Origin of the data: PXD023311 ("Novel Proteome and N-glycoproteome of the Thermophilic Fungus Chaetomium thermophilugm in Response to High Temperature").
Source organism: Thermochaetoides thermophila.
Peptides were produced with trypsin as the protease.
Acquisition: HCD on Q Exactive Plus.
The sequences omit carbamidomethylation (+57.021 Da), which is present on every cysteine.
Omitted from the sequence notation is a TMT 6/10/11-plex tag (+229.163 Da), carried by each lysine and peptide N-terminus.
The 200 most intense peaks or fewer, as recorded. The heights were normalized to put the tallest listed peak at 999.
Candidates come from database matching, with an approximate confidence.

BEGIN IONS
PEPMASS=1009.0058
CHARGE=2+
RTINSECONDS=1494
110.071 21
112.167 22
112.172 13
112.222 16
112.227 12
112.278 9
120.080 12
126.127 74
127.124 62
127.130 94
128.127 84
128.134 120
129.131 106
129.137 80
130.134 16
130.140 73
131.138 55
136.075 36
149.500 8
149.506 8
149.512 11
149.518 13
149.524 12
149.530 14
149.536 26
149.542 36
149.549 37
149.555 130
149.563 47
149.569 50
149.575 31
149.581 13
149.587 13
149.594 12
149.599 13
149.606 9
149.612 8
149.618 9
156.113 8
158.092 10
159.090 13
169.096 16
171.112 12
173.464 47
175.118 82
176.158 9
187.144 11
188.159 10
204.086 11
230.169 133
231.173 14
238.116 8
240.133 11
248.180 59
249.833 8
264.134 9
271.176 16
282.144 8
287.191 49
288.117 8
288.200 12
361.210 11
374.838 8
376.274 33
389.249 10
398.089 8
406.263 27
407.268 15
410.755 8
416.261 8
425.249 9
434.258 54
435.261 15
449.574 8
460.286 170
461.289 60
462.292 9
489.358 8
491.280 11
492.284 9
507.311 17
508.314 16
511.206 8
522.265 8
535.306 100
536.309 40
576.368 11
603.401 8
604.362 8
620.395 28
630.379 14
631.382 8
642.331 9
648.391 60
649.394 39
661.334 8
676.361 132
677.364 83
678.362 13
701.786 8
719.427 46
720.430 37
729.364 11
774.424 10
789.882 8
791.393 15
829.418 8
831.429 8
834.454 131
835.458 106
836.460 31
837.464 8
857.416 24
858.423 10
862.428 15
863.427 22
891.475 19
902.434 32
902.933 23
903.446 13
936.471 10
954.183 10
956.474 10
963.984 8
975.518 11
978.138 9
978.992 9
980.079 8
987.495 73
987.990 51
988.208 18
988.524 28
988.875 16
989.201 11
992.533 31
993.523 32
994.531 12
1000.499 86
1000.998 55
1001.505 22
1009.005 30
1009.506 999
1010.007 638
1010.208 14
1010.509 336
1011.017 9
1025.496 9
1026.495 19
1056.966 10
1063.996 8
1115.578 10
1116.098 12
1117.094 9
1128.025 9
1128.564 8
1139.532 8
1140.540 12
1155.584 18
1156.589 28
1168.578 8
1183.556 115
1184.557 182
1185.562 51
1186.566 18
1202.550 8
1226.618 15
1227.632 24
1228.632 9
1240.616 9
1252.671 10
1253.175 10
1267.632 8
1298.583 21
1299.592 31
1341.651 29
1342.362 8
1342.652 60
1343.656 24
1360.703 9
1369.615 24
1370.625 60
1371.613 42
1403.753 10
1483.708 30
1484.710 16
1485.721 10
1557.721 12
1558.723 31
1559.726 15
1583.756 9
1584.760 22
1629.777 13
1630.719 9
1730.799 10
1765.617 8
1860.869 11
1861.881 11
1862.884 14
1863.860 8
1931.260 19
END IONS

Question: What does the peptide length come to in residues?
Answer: It has 17 residues.

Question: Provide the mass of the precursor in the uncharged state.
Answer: 2015.997 Da, obtained as 2 × (m/z − 1.00728).

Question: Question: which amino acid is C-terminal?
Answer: The residue is arginine (R).

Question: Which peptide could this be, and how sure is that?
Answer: GFTIADGTYADTDATLR
Reliability: confident
Also possible: none close

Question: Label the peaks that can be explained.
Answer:
175.118  y(1)
288.200  y(2)
389.249  y(3)
460.286  y(4)
676.361  y(6)
791.393  y(7)
862.428  y(8)
1025.496  y(9)
1183.556  y(11)
1298.583  y(12)
1369.615  y(13)
1583.756  y(15)
287.191  b(1)
434.258  b(2)
535.306  b(3)
648.391  b(4)
719.427  b(5)
834.454  b(6)
891.475  b(7)
1155.584  b(9)
1226.618  b(10)
1341.651  b(11)
1557.721  b(13)
158.092  y(1)-NH3
271.176  y(2)-NH3
630.379  b(4)-H2O
406.263  a(2)
507.311  a(3)
620.395  a(4)
1000.499  prec-NH3^2+
1009.005  prec^2+
288.117  ADT internal
120.080  imm F
136.075  imm Y
230.169  cleaved tag
126.127  reporter
127.124  reporter
127.130  reporter
128.127  reporter
128.134  reporter
129.131  reporter
129.137  reporter
130.134  reporter
130.140  reporter
131.138  reporter
231.173  cleaved tag 13C
407.268  a(2) 13C
435.261  b(2) 13C
461.289  y(4) 13C
462.292  y(4) 13C2
536.309  b(3) 13C
631.382  b(4)-H2O 13C
649.394  b(4) 13C
677.364  y(6) 13C
678.362  y(6) 13C2
720.430  b(5) 13C
835.458  b(6) 13C
836.460  b(6) 13C2
837.464  b(6) 13C3
1000.998  prec-NH3^2+ 13C
1001.505  prec-NH3^2+ 13C2
1299.592  y(12) 13C

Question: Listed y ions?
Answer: y1, y2, y3, y4, y6, y7, y8, y9, y11, y12, y13 and y15.

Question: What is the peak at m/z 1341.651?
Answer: It is b(11) at m/z 1341.651: the first 11 residues (GFTIADGTYAD), charge 1+.

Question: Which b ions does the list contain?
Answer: b1, b2, b3, b4, b5, b6, b7, b9, b10, b11 and b13.

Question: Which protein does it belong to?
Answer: Uncharacterized protein (CTHT_0018580, G0S2V1, Chaetomium thermophilum), residues 200 to 216.